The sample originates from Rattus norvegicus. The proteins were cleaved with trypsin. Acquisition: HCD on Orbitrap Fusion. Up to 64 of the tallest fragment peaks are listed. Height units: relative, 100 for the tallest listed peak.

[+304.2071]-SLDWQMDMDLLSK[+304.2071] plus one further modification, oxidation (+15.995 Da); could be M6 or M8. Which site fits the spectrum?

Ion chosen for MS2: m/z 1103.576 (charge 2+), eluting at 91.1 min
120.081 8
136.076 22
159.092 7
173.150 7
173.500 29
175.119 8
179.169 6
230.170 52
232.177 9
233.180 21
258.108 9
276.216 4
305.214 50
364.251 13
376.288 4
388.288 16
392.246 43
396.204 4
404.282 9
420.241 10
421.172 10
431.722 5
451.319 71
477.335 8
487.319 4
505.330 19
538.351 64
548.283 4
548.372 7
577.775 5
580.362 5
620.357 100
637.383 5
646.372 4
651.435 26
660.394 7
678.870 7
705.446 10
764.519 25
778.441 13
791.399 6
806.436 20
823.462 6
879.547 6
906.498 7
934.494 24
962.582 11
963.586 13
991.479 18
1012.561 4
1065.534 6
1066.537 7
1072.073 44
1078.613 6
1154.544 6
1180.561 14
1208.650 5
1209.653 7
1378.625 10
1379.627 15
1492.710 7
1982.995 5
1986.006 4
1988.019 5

Fits M8, not M6: b6 at 1065.534 and b7 at 1180.561. It is on M8, making the peptide [+304.2071]-SLDWQMDM[+15.9949]DLLSK[+304.2071].

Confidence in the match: 0.99
Peak annotations:
620.357 → b3
451.319 → y1
538.351 → y2
305.214 → tag ion
392.246 → b1
651.435 → y3
764.519 → y4
934.494 → b5
806.436 → b4
505.330 → b2
1379.627 → b9-CH4SO+i
1180.561 → b7
364.251 → a1
778.441 → a4
963.586 → y6-CH4SO+i
962.582 → y6-CH4SO
1378.625 → b9-CH4SO
477.335 → a2
1209.653 → y8-CH4SO+i
159.092 → Imm-W
1066.537 → b6+i
906.498 → a5
879.547 → y5
1065.534 → b6
1208.650 → y8-CH4SO
487.319 → b2-H2O